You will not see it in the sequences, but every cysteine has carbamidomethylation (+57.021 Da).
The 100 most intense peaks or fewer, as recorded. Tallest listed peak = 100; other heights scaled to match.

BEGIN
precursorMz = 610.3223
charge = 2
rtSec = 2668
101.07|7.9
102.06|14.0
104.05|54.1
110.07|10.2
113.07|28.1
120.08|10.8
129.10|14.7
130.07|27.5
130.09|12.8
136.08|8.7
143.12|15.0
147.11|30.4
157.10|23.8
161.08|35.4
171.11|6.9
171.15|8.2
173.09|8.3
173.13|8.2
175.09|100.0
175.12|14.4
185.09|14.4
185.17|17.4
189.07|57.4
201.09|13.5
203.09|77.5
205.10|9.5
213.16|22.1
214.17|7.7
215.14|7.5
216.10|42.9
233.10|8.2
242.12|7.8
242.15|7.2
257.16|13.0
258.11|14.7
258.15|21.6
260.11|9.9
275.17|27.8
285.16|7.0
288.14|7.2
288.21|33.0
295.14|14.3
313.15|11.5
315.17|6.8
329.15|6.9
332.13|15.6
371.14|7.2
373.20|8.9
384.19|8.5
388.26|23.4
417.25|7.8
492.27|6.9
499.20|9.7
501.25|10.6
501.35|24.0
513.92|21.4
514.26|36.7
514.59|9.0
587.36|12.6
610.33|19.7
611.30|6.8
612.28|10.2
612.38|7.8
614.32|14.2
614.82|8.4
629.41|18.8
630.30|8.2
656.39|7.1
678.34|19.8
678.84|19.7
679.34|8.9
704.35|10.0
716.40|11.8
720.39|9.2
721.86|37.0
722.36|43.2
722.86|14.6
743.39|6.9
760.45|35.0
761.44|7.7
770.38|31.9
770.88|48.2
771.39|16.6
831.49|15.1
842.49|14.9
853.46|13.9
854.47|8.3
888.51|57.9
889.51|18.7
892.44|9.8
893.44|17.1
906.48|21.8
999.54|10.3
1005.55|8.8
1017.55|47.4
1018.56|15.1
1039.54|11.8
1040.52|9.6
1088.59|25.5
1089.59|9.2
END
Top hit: MAEGAMQLIQK
Assignment confidence: confident
Modified residues: none
Molecular formula: C51H90N14O16S2
Error: +16.4 ppm
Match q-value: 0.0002
Protein match: Alpha-glycerophosphate oxidase (glpO, A0AAW9K5G9)
Position in protein: 439-449
Observed mass: 1218.630 Da
Stretches of unproven order: none
Explained peaks: 175.09 = a2; 203.09 = b2; 888.51 = y8; 104.05 = immonium M; 1017.55 = y9; 760.45 = y6; 147.11 = y1; 275.17 = y2; 1088.59 = y10; 501.35 = y4; 388.26 = y3; 258.15 = y2-NH3; 629.41 = y5; 889.51 = y8 iso1; 332.13 = b3; 1018.56 = y9 iso1; 831.49 = y7; 258.11 = internal-AEG; 129.10 = y1-H2O; 102.06 = immonium E; 257.16 = y2-H2O; 130.09 = y1-NH3; 999.54 = y9-H2O; 260.11 = internal-GAM; 1089.59 = y10 iso1; 373.20 = internal-MQL; 101.07 = immonium Q; 612.38 = y5-NH3; 371.14 = b4-H2O; 329.15 = internal-AEGA
Probable second peptide in the scan: GMVPSGASTGEHEAVELR (3+), giving 189.07 = b2; 288.21 = y2; 417.25 = y3; 587.36 = y5; 716.40 = y6; 853.46 = y7; 1039.54 = y9

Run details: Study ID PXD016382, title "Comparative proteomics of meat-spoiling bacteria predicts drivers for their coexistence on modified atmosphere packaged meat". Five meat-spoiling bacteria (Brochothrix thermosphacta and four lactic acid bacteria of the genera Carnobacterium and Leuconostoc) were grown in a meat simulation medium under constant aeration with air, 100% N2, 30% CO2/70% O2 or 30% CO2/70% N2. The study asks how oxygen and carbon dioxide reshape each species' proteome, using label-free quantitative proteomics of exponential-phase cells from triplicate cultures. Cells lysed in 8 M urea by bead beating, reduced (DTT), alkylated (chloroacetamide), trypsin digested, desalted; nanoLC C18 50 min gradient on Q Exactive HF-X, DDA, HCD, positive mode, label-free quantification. Experimental condition: material: bacterial cells; medium: meat simulation medium; time: exponential growth phase. The protease here was trypsin. These are HCD spectra acquired on Q Exactive HF-X.